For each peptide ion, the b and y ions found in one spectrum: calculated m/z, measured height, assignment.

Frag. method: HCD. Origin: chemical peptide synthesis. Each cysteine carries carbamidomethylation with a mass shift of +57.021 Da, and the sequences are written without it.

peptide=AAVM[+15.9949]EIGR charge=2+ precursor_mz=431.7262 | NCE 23
143.081 | 0.165 "b(2)"
175.119 | 0.017 "y(1)"
232.140 | 0.116 "y(2)"
242.150 | 0.143 "b(3)"
311.155 | 0.093 "y(5) 2+"
345.224 | 0.083 "y(3)"
360.689 | 1.000 "y(6) 2+"
389.185 | 0.066 "b(4)"
396.208 | 0.197 "y(7) 2+"
474.267 | 0.241 "y(4)"
518.228 | 0.036 "b(5)"
621.302 | 0.617 "y(5)"
631.312 | 0.031 "b(6)"
688.333 | 0.004 "b(7)"
720.371 | 0.274 "y(6)"
791.408 | 0.032 "y(7)"

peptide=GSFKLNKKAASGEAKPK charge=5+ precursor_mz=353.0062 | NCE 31
145.061 | 0.210 "b(2)"
147.113 | 0.489 "y(1)"
222.152 | 0.213 "y(4) 2+"
244.166 | 1.000 "y(2)"
358.701 | 0.103 "y(7) 2+"
372.261 | 0.122 "y(3)"
443.298 | 0.248 "y(4)"
447.933 | 0.087 "y(13) 3+"
490.631 | 0.135 "y(14) 3+"
493.785 | 0.073 "y(10) 2+"
523.311 | 0.085 "b(10) 2+"
629.362 | 0.158 "y(6)"
716.394 | 0.237 "y(7)"
787.431 | 0.094 "y(8)"
858.468 | 0.086 "y(9)"

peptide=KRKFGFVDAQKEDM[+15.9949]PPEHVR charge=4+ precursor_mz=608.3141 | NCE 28
175.119 | 0.337 "y(1)"
274.187 | 0.133 "y(2)"
285.203 | 0.073 "b(2)"
319.174 | 0.077 "y(5) 2+"
367.701 | 0.817 "y(6) 2+"
382.732 | 0.311 "b(6) 2+"
411.246 | 0.185 "y(3)"
432.266 | 0.672 "b(7) 2+"
441.219 | 0.140 "y(7) 2+"
484.902 | 0.070 "y(12) 3+"
489.780 | 0.276 "b(8) 2+"
517.276 | 0.240 "b(13) 3+"
523.244 | 0.072 "y(13) 3+"
525.298 | 0.368 "b(9) 2+"
540.289 | 0.102 "y(4)"
556.267 | 0.071 "y(14) 3+"
563.253 | 0.058 "y(9) 2+"
566.287 | 0.158 "b(14) 3+"
589.327 | 0.304 "b(10) 2+"
637.342 | 0.728 "y(5)"
653.375 | 0.093 "b(11) 2+"
691.330 | 0.109 "y(11) 2+"
726.849 | 0.132 "y(12) 2+"
734.394 | 1.000 "y(6)"
764.457 | 0.120 "b(6)"
775.410 | 0.251 "b(13) 2+"
784.362 | 0.431 "y(13) 2+"
848.927 | 0.235 "b(14) 2+"
863.525 | 0.100 "b(7)"
881.430 | 0.086 "y(7)"
978.552 | 0.147 "b(8)"

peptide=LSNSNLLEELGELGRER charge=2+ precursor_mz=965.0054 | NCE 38
175.119 | 1.000 "y(1)"
201.123 | 0.264 "b(2)"
304.162 | 0.248 "y(2)"
315.166 | 0.417 "b(3)"
402.198 | 0.161 "b(4)"
460.263 | 0.048 "y(3)"
465.262 | 0.220 "y(8) 2+"
516.241 | 0.445 "b(5)"
529.783 | 0.365 "y(9) 2+"
594.304 | 0.271 "y(10) 2+"
629.325 | 0.374 "b(6)"
630.368 | 0.461 "y(5)"
650.846 | 0.173 "y(11) 2+"
707.388 | 0.292 "y(12) 2+"
742.409 | 0.236 "b(7)"
759.411 | 0.060 "y(6)"
764.410 | 0.152 "y(13) 2+"
807.926 | 0.267 "y(14) 2+"
816.432 | 0.339 "y(7)"
864.947 | 0.242 "y(15) 2+"
871.452 | 0.046 "b(8)"
908.463 | 0.330 "y(16) 2+"
929.516 | 0.417 "y(8)"
1058.559 | 0.338 "y(9)"
1170.600 | 0.782 "b(11)"
1187.601 | 0.333 "y(10)"
1300.686 | 0.246 "y(11)"

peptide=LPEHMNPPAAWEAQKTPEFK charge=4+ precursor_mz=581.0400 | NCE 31
147.113 | 0.233 "y(1)"
211.144 | 0.065 "b(2)"
260.642 | 0.011 "y(4) 2+"
294.181 | 0.751 "y(2)"
311.166 | 0.020 "y(5) 2+"
361.668 | 0.345 "b(6) 2+"
375.213 | 0.031 "y(6) 2+"
410.195 | 0.125 "b(7) 2+"
423.224 | 0.033 "y(3)"
439.243 | 0.030 "y(7) 2+"
458.721 | 0.052 "b(8) 2+"
474.761 | 0.154 "y(8) 2+"
477.246 | 0.115 "b(4)"
494.239 | 0.021 "b(9) 2+"
501.593 | 0.115 "y(13) 3+"
520.277 | 0.596 "y(4)"
529.758 | 0.035 "b(10) 2+"
533.944 | 0.606 "y(14) 3+"
539.282 | 0.078 "y(9) 2+"
608.286 | 0.138 "b(5)"
621.324 | 0.366 "y(5)"
622.798 | 0.020 "b(11) 2+"
632.322 | 0.228 "y(10) 2+"
661.324 | 0.186 "y(17) 3+"
667.841 | 0.300 "y(11) 2+"
703.359 | 0.381 "y(12) 2+"
704.339 | 0.143 "y(18) 3+"
722.329 | 0.886 "b(6)"
725.682 | 0.015 "b(19) 3+"
736.690 | 0.438 "y(19) 3+"
749.419 | 0.279 "y(6)"
751.886 | 1.000 "y(13) 2+"
800.412 | 0.855 "y(14) 2+"
857.433 | 0.137 "y(15) 2+"
877.478 | 0.156 "y(7)"
901.438 | 0.021 "b(16) 2+"
922.954 | 0.066 "y(16) 2+"
948.515 | 0.329 "y(8)"
987.472 | 0.020 "b(9)"
991.483 | 0.038 "y(17) 2+"
1058.509 | 0.061 "b(10)"
1077.557 | 0.205 "y(9)"
1263.637 | 0.094 "y(10)"
1334.674 | 0.034 "y(11)"
1405.711 | 0.027 "y(12)"
1502.764 | 0.032 "y(13)"

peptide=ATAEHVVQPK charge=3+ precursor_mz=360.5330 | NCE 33
147.113 | 0.254 "y(1)"
173.092 | 0.251 "b(2)"
244.166 | 1.000 "y(2)"
354.214 | 0.546 "y(6) 2+"
372.224 | 0.069 "y(3)"
418.735 | 0.043 "y(7) 2+"
454.253 | 0.083 "y(8) 2+"
471.293 | 0.203 "y(4)"
504.777 | 0.051 "y(9) 2+"
570.361 | 0.235 "y(5)"
707.420 | 0.142 "y(6)"
836.462 | 0.031 "y(7)"

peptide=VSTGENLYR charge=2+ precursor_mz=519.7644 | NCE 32
175.119 | 0.143 "y(1)"
187.108 | 0.223 "b(2)"
338.182 | 0.210 "y(2)"
426.714 | 0.076 "y(7) 2+"
451.266 | 0.101 "y(3)"
470.230 | 0.020 "y(8) 2+"
565.309 | 0.412 "y(4)"
694.352 | 0.194 "y(5)"
751.373 | 0.878 "y(6)"
852.421 | 1.000 "y(7)"
939.453 | 0.891 "y(8)"

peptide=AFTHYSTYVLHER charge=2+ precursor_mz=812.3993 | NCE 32
175.119 | 0.196 "y(1)"
219.113 | 0.170 "b(2)"
304.162 | 0.100 "y(2)"
320.160 | 0.046 "b(3)"
441.220 | 0.189 "y(3)"
457.219 | 0.284 "b(4)"
554.305 | 0.182 "y(4)"
584.293 | 0.022 "y(9) 2+"
592.293 | 0.202 "b(10) 2+"
620.283 | 0.162 "b(5)"
652.823 | 0.371 "y(10) 2+"
703.347 | 0.170 "y(11) 2+"
707.315 | 0.047 "b(6)"
776.881 | 0.046 "y(12) 2+"
808.362 | 0.020 "b(7)"
816.436 | 0.148 "y(6)"
917.484 | 0.230 "y(7)"
971.426 | 0.026 "b(8)"
1004.516 | 1.000 "y(8)"
1070.494 | 0.038 "b(9)"
1167.579 | 0.925 "y(9)"
1183.578 | 0.023 "b(10)"
1304.638 | 0.153 "y(10)"
1320.637 | 0.010 "b(11)"
1405.686 | 0.045 "y(11)"

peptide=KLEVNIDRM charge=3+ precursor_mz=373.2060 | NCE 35
150.058 | 0.044 "y(1)"
242.186 | 0.148 "b(2)"
267.639 | 0.024 "y(4) 2+"
306.159 | 0.531 "y(2)"
371.229 | 0.336 "b(3)"
421.186 | 1.000 "y(3)"
470.297 | 0.170 "b(4)"
534.270 | 0.254 "y(4)"
584.340 | 0.060 "b(5)"
648.313 | 0.049 "y(5)"

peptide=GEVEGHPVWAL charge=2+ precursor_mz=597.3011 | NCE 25
132.102 | 0.590 "y(1)"
187.071 | 0.388 "b(2)"
203.139 | 0.731 "y(2)"
286.140 | 0.199 "b(3)"
389.218 | 0.179 "y(3)"
403.196 | 0.068 "b(8) 2+"
415.182 | 0.066 "b(4)"
496.235 | 0.112 "b(9) 2+"
504.269 | 0.238 "y(9) 2+"
531.754 | 0.405 "b(10) 2+"
585.340 | 0.147 "y(5)"
609.263 | 0.208 "b(6)"
706.315 | 0.102 "b(7)"
779.420 | 0.220 "y(7)"
805.384 | 0.629 "b(8)"
908.462 | 0.416 "y(8)"
991.463 | 1.000 "b(9)"
1007.531 | 0.397 "y(9)"
1062.500 | 0.875 "b(10)"